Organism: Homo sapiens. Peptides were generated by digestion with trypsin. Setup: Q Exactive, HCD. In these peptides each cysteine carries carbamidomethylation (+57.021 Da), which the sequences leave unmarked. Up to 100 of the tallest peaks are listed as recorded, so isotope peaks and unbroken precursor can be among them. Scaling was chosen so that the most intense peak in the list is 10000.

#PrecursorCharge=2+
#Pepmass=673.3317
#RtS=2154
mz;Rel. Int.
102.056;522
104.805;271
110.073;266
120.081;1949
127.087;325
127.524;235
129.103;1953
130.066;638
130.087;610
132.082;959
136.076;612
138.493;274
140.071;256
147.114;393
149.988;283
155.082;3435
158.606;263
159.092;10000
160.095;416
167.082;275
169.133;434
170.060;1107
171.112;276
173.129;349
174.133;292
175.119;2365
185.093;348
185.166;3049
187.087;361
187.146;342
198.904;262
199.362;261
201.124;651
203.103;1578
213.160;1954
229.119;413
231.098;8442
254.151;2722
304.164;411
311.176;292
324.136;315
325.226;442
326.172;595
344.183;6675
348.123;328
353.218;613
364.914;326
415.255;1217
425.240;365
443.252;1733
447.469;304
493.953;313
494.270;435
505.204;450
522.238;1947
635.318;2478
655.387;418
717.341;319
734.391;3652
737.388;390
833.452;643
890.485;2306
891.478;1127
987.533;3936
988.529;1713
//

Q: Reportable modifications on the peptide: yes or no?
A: No modifications to list.

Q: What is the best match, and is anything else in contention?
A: GDWPGVVLSMER (0.99)

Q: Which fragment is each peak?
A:
102.056  E immonium
159.092  W immonium
160.095  W immonium iso1
175.119  y1+
254.151  int. PGV
304.164  y2+
348.123  int. SME
353.218  int. PGVV
494.270  y9++
505.204  y4-NH3+
522.238  y4+
635.318  y5+
734.391  y6+
833.452  y7+
890.485  y8+
987.533  y9+
988.529  y9+ iso1

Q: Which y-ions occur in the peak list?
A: y1, y2, y4, y5, y6, y7, y8 and y9.

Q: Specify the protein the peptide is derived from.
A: Prolyl 3-hydroxylase 1 (P3H1, Q32P28), residues 49 to 60.

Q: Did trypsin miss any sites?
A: No missed cleavages.

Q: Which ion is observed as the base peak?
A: That peak, m/z 159.092, is W immonium: the immonium ion of tryptophan.